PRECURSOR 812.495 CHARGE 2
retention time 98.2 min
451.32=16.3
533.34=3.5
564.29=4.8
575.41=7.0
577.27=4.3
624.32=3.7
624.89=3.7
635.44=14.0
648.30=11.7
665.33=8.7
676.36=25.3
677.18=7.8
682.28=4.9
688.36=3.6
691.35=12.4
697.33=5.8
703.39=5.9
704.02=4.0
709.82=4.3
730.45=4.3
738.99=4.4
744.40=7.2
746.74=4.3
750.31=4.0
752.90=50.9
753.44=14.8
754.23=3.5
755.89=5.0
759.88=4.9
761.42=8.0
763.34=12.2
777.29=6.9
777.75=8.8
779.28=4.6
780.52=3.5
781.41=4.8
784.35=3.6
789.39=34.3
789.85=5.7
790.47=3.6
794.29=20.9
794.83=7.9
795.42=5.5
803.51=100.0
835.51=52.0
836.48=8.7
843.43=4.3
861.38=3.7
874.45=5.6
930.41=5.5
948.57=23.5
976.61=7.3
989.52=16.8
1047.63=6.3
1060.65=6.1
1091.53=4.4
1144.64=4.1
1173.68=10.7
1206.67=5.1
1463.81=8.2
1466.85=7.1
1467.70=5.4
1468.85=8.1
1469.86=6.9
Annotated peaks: y1 451.32, b2 533.34, y2 564.29, y3 635.44, b3 648.30, b4 761.42, p-H2O^2+ 803.51, b5 874.45, y6 976.61, b6 989.52, b7 1060.65, b8 1173.68, y8 1206.67
Best candidate: (tmtpro)-LDDLIDAIK(tmtpro)
Certainty: 0.99
Mods: a TMTpro tag on the N-terminus and a TMTpro tag on K9
Formula: C61[13C]14H128N12[15N]4O22
Monoisotopic mass: 1622.9740 Da
Protein's organism: Streptomyces formicae
Neutral mass: 1622.975 Da

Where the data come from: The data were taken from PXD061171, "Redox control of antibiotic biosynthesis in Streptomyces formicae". Sample from Streptomyces formicae. Recorded for this sample: material: whole-cell biomass; medium: SFM agar; time: 5 days growth. The enzyme used for digestion was trypsin. The peptide ions were fragmented by CID; the mass spectrometer was Orbitrap Eclipse. MS2 resolution: low (0.5 m/z tolerance).